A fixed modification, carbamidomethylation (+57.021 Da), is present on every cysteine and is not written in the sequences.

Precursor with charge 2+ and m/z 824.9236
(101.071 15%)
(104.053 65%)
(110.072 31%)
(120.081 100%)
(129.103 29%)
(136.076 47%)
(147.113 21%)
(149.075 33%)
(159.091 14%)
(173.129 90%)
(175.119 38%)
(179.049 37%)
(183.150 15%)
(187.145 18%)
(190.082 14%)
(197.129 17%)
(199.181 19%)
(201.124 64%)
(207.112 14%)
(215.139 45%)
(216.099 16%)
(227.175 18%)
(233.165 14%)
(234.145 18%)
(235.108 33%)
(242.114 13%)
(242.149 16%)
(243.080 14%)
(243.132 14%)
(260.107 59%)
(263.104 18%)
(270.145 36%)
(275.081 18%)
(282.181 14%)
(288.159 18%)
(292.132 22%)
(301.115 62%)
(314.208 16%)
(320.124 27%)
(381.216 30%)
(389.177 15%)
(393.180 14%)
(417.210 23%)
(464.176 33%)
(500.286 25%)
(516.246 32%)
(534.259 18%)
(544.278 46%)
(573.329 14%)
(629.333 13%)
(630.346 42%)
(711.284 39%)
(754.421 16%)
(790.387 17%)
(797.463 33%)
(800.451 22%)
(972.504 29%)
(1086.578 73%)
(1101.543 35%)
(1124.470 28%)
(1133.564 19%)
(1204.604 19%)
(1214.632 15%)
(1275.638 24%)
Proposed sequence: TVSFIEGDGIGPEISK
Probability: 0.99
Calculated monoisotopic mass: 1647.8356 Da; Backbone bonds with an ion: 10 of 15; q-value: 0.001; Precursor neutral mass: 1647.833 Da; Specificity: one end was not made by the enzyme
Fragment matches:
- 120.08: immonium F
- 129.10: y1-H2O+
- 147.11: y1+
- 173.13: a2+
- 201.12: b2+
- 234.15: y2+
- 270.15: b3-H2O+
- 288.16: b3+
- 417.21: b4-H2O+
- 573.33: y5+
- 630.35: y6+
- 800.45: y8+
- 972.50: y10+
- 1101.54: y11+
- 1214.63: y12+

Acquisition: The material is from Saccharomyces cerevisiae. Experimental condition: material: affinity-purified protein complexes from cell lysate; medium: YPD rich medium; time: grown to OD600 1.0; extract: anti-FLAG or IgG bead affinity purification, on-bead trypsin digest. Enzymatic digestion was performed using trypsin. How were the spectra acquired? On Q Exactive HF, using HCD.